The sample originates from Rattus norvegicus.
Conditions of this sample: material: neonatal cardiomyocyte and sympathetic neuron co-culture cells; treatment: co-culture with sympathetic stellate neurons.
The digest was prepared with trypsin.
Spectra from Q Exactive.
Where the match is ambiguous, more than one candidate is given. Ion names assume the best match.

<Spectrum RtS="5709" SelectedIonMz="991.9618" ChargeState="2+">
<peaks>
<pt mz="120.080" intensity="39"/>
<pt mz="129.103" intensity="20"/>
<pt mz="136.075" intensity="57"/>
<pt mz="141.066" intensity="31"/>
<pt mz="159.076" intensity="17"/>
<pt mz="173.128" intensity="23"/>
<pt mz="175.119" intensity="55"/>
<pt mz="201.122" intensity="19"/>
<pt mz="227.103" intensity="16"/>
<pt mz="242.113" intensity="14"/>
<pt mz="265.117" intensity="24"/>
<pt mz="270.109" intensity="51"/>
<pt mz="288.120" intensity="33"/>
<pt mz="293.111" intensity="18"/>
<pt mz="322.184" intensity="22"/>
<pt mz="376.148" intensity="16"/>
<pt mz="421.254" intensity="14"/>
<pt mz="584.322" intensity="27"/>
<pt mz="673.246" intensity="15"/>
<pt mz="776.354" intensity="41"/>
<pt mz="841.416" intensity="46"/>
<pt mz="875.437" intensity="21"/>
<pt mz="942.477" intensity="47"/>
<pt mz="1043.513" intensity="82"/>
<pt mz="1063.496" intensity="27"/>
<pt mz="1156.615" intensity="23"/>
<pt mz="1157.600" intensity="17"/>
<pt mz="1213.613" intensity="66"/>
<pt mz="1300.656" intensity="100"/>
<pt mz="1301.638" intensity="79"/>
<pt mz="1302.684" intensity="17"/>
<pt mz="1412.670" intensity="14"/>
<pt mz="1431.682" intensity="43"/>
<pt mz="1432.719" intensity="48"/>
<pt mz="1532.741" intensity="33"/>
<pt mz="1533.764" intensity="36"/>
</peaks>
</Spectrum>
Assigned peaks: 175.119 y1, 322.184 y2, 421.254 y3, 584.322 y4, 841.416 y7, 942.477 y8, 1043.513 y9, 1156.615 y10, 1213.613 y11, 1300.656 y12, 1431.682 y13, 1532.741 y14, 159.076 b2, 288.120 b3, 141.066 b2-H2O, 270.109 b3-H2O, 265.117 YT internal, 293.111 EY internal, 120.080 Imm-F, 136.075 Imm-Y
First choice: GTEYTMSGLTTGAEYVFR
Estimated confidence: 0.99
Could also be: -
Mods: none
Molecular formula: C87H131N21O30S
Calculated mass: 1981.9091 Da
Precursor error: -0.0 ppm
Matched intensity: 66%
Bonds covered: 14 of 17
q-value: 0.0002
Source protein: Titin (Ttn, A0A8I5ZUN3)
Neutral mass: 1981.909 Da